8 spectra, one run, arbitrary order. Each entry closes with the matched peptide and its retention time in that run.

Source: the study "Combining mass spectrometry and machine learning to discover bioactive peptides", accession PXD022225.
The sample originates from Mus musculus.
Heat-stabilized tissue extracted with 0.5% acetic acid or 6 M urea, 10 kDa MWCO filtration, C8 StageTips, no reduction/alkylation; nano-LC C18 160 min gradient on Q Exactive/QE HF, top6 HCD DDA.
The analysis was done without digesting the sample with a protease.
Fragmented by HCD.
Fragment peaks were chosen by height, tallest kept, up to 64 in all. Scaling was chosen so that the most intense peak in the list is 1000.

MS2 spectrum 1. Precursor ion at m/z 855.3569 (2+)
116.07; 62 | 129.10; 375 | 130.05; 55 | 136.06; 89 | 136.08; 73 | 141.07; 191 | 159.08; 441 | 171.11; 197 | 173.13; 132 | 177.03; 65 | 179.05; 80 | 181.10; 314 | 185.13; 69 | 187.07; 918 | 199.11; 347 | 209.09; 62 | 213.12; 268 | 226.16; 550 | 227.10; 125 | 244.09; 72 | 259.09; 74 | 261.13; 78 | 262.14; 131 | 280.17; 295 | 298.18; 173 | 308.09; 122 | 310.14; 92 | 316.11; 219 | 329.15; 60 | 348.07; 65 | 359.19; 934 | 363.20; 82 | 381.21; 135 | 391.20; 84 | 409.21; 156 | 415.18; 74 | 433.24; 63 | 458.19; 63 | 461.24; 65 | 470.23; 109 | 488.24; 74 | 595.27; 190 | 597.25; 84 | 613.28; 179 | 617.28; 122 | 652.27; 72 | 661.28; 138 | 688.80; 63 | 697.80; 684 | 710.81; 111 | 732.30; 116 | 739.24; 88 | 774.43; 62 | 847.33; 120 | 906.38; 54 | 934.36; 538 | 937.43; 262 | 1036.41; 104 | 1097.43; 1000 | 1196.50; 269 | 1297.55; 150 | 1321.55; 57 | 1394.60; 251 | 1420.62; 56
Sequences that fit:
1. GEEPTVYSDDEEPKD (0.99)
Peak identities: 262.14 y2, 359.19 y3, 488.24 y4, 617.28 y5, 732.30 y6, 847.33 y7, 934.36 y8, 1097.43 y9, 1196.50 y10, 1297.55 y11, 1394.60 y12, 697.80 y12(2+), 187.07 b2, 316.11 b3, 613.28 b6, 470.23 y4-18, 688.80 y12-18(2+), 595.27 b6-18, 159.08 a2, 171.11 internal PT-28, 181.10 internal PT-18, 199.11 internal PT, 209.09 internal EP-18, 226.16 internal PK, 227.10 internal EP, 259.09 internal EE, 280.17 internal PTV-18, 298.18 internal PTV, 461.24 internal PTVY, 136.08 Y immonium
Retention time: 24.5 min

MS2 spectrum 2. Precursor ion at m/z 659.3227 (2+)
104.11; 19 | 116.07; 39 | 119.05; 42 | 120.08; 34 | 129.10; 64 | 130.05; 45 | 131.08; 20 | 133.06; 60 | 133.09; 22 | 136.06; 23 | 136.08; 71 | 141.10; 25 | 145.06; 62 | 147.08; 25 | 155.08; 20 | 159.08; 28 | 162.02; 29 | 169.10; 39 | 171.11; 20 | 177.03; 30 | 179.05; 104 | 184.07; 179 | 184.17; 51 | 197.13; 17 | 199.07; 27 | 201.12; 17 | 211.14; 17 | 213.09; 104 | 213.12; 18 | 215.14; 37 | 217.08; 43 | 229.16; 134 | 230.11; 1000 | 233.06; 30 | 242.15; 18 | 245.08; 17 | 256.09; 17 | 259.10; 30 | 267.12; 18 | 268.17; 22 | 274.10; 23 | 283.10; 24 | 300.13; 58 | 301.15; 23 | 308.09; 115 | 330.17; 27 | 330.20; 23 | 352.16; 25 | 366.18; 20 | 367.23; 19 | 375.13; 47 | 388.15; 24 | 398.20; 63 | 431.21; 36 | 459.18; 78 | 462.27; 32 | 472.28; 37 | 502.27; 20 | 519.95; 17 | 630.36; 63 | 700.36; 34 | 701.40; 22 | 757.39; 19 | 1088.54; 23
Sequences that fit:
1. (ac)-SSGNAKIGYPAPN (0.90)
Peak identities: 133.06 y1, 230.11 y2, 301.15 y3, 398.20 y4, 130.05 b1, 217.08 b2, 274.10 b3, 388.15 b4, 459.18 b5, 700.36 b7, 757.39 b8, 1088.54 b11, 213.09 y2-17, 199.07 b2-18, 256.09 b3-18, 141.10 internal PA-28, 145.06 internal SG, 169.10 internal PA, 171.11 internal IG, 259.10 internal SGN, 462.27 internal KIGY, 136.08 Y immonium
Retention time: 31.9 min

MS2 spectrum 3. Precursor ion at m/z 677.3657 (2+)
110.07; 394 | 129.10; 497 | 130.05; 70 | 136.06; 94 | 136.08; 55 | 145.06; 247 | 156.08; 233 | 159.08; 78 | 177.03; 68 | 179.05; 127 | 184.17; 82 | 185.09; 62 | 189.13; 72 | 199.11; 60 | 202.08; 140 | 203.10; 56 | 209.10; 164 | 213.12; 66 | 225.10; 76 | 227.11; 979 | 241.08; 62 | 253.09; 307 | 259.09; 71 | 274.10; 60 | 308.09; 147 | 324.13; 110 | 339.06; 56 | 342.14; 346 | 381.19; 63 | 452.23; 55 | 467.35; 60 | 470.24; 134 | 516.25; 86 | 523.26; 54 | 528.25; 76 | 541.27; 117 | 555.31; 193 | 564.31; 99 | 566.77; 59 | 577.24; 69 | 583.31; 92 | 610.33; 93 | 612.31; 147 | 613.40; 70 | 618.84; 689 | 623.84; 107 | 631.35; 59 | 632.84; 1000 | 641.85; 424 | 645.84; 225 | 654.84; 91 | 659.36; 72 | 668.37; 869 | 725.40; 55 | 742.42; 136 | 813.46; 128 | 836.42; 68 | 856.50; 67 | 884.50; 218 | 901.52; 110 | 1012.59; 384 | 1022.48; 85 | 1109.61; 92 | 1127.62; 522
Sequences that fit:
1. SASNRIIAAKDHA (0.98)
Peak identities: 227.11 y2, 342.14 y3, 470.24 y4, 541.27 y5, 612.31 y6, 725.40 y7, 159.08 b2, 516.25 b5, 742.42 b7, 813.46 b8, 884.50 b9, 1012.59 b10, 1127.62 b11, 564.31 b11(2+), 632.84 b12(2+), 209.10 y2-18, 324.13 y3-18, 452.23 y4-18, 523.26 y5-18, 1109.61 b11-18, 555.31 b11-18(2+), 623.84 b12-18(2+), 856.50 a9, 668.37 precursor-18(2+), 202.08 internal SN, 225.10 internal DH-28, 253.09 internal DH, 381.19 internal KDH, 110.07 H immonium
Retention time: 12.1 min

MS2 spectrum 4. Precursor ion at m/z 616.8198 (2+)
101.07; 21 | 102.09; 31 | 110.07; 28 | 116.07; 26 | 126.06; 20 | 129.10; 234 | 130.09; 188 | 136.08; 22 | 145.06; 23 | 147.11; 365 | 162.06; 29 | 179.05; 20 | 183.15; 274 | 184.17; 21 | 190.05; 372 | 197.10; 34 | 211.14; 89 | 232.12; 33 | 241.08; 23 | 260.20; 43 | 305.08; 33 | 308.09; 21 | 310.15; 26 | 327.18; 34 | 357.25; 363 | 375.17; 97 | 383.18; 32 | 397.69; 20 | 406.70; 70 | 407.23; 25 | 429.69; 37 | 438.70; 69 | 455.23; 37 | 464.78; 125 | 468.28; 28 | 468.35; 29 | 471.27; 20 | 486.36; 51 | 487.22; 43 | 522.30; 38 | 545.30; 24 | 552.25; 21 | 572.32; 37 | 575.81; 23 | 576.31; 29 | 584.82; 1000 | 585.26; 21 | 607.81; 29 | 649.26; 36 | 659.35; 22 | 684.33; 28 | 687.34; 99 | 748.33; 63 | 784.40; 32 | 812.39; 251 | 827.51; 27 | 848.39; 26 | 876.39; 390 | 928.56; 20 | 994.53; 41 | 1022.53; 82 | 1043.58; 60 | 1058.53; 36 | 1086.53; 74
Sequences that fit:
1. (ac)-M(ox)DTSRVQPIK (0.99)
Peak identities: 147.11 y1, 260.20 y2, 357.25 y3, 827.51 y7, 928.56 y8, 464.78 y8(2+), 1043.58 y9, 522.30 y9(2+), 190.05 b1, 305.08 b2, 649.26 b5, 748.33 b6, 876.39 b7, 438.70 b7(2+), 487.22 b8(2+), 1086.53 b9, 129.10 y1-18, 130.09 y1-17, 468.28 y4-17, 241.08 b2-64, 585.26 b5-64, 684.33 b6-64, 812.39 b7-64, 429.69 b7-18(2+), 1022.53 b9-64, 162.06 a1, 848.39 a7, 1058.53 a9, 584.82 precursor-64(2+), 607.81 precursor-18(2+), 183.15 internal PI-28, 211.14 internal PI, 471.27 internal SRVQ, 101.07 Q immonium
Retention time: 17.0 min

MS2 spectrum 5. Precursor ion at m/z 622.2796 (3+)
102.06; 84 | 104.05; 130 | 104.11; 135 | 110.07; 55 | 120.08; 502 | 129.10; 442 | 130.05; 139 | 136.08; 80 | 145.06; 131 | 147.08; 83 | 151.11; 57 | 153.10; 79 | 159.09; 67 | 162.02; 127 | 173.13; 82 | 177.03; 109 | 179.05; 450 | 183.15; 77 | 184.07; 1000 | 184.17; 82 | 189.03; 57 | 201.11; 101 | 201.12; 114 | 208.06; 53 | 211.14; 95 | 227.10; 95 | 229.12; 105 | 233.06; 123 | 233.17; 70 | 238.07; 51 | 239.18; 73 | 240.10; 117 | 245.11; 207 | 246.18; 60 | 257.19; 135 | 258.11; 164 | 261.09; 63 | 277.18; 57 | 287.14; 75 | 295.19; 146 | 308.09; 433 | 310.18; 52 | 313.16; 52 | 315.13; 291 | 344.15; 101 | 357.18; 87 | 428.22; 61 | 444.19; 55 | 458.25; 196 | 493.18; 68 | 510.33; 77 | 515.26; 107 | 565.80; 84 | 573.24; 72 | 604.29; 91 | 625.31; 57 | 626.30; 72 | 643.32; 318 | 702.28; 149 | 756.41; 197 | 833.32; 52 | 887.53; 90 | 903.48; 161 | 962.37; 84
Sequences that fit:
1. PMSQEEMEFIQRGGPE (0.99)
Peak identities: 245.11 y2, 515.26 y5, 643.32 y6, 756.41 y7, 903.48 y8, 444.19 b4, 573.24 b5, 702.28 b6, 833.32 b7, 962.37 b8, 130.05 y1-18, 227.10 y2-18, 625.31 y6-18, 626.30 y6-17, 313.16 y6-18(2+), 201.11 a2, 102.06 E immonium, 104.05 M immonium, 120.08 F immonium
Retention time: 73.6 min

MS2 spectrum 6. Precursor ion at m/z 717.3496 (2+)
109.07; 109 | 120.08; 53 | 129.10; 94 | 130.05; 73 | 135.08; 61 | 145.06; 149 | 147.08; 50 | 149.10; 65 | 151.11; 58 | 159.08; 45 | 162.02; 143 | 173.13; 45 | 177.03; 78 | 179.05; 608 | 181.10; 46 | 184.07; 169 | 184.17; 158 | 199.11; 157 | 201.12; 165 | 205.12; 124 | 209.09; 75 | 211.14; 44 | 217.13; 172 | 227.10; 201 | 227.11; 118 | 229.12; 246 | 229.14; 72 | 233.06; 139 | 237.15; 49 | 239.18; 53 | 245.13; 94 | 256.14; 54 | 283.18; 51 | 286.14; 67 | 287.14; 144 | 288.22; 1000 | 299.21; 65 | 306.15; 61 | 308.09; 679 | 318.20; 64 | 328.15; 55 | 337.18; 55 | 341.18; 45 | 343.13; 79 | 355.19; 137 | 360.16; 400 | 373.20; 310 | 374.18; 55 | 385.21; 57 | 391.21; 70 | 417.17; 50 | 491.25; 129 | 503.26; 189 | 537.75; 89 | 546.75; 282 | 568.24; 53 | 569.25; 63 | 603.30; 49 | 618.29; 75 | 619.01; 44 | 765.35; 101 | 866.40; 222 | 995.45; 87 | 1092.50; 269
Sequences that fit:
1. IDLPETFDAREQ (0.99)
Peak identities: 147.08 y1, 503.26 y4, 618.29 y5, 765.35 y6, 866.40 y7, 995.45 y8, 1092.50 y9, 546.75 y9(2+), 603.30 y10(2+), 229.12 b2, 130.05 y1-17, 374.18 y6-18(2+), 537.75 y9-18(2+), 201.12 a2, 328.15 internal PET, 120.08 F immonium
Retention time: 67.7 min

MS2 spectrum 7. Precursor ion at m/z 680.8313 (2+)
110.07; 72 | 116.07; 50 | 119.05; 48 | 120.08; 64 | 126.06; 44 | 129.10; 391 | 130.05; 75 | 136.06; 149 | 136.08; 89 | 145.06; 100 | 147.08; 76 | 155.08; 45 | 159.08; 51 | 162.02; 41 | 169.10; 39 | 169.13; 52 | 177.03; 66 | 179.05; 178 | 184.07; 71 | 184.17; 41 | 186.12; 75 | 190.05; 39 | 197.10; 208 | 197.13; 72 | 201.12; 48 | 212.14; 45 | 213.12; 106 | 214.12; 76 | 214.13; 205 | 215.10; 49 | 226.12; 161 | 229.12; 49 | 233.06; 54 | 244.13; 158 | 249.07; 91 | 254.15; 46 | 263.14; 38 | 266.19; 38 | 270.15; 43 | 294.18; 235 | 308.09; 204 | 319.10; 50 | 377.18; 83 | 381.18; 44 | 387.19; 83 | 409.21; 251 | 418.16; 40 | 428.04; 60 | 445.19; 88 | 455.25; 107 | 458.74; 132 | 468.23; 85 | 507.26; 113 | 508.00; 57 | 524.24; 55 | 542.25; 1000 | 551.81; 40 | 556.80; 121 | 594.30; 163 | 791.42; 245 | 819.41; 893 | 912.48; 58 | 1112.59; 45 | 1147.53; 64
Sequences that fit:
1. GRPGPEPQPPVDD (0.99)
Peak identities: 249.07 y2, 445.19 y4, 542.25 y5, 1147.53 y11, 214.13 b2, 594.30 b6, 819.41 b8, 458.74 b9(2+), 507.26 b10(2+), 1112.59 b11, 556.80 b11(2+), 524.24 y5-18, 197.10 b2-17, 791.42 a8, 155.08 internal PG, 169.13 internal PV-28, 197.13 internal PV, 215.10 internal VD, 226.12 internal PQ, 294.18 internal PPV, 381.18 internal PGPE, 409.21 internal PPVD
Retention time: 21.6 min

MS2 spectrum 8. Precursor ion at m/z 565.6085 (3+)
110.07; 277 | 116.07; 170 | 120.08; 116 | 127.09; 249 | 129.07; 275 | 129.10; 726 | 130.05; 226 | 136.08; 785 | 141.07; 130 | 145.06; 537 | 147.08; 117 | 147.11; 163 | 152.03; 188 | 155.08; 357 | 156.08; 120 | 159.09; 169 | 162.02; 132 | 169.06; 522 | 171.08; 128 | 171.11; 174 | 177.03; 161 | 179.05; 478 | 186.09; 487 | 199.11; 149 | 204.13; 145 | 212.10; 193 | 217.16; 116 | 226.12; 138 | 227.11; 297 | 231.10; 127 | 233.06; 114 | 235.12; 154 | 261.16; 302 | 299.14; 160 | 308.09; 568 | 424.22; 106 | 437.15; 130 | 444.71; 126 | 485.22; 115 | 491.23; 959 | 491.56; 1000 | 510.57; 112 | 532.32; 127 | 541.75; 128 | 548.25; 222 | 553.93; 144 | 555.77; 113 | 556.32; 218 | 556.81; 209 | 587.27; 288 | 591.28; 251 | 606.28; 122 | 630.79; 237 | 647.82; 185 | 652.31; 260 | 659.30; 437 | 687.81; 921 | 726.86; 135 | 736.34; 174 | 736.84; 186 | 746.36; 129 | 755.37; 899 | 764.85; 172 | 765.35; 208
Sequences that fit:
1. GQGGTLVDRGDNTYGGK (0.99)
Peak identities: 147.11 y1, 204.13 y2, 261.16 y3, 424.22 y4, 541.75 y10(2+), 591.28 y11(2+), 647.82 y12(2+), 726.86 y14(2+), 755.37 y15(2+), 186.09 b2, 129.10 y1-18, 746.36 y15-18(2+), 169.06 b2-17, 136.08 Y immonium
Retention time: 16.9 min